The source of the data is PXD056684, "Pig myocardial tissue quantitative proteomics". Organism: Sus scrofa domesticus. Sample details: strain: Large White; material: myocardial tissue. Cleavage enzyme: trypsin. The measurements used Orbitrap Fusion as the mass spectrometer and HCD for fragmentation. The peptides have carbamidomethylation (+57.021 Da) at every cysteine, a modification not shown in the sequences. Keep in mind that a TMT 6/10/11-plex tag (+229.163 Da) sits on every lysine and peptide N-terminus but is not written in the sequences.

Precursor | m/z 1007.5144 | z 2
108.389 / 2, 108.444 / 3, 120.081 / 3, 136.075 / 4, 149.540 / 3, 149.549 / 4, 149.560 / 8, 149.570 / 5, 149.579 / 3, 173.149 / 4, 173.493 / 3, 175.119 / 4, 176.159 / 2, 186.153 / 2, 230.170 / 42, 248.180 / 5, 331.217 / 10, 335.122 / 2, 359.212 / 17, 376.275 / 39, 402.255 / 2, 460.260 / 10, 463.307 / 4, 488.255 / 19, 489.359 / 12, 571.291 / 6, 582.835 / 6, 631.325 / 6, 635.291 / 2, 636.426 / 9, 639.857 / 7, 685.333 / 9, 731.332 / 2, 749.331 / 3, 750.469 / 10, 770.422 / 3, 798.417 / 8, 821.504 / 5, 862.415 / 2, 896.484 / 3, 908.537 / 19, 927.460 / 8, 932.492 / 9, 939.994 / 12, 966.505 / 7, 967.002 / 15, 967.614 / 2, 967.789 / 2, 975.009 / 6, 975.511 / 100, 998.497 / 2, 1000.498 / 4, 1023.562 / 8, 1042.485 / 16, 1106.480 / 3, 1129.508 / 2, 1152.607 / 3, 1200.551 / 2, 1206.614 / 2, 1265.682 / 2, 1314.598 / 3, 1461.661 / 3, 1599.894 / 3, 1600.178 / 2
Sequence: EEM(ox)NLEDSANFIK
Reliability: 99%
Competing matches: n/a
Calculated mass: 2013.0131 Da
Share of listed intensity explained: 70%
Bond coverage: 12 of 12
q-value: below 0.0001
Precursor neutral mass: 2013.014 Da
Order not fixed by the main ion series: none
Ions assigned: 975.511 is precursor-64^2+, 230.170 is intact tag, 376.275 is y_1, 488.255 is b_2, 908.537 is y_6, 359.212 is b_1, 1042.485 is b_7-64, 489.359 is y_2, 750.469 is y_4, 331.217 is a_1, 460.260 is a_2, 636.426 is y_3, 685.333 is b_4-64, 927.460 is b_6-64, 798.417 is b_5-64, 1023.562 is y_7, 571.291 is b_3-64, 821.504 is y_5, 1152.607 is y_8, 1461.661 is b_11-64, 1314.598 is b_10-64, 749.331 is b_4, 120.081 is F immonium, 1106.480 is b_7, 635.291 is b_3, 998.497 is precursor-18^2+, 862.415 is b_5, 1200.551 is b_9-64, 1265.682 is y_9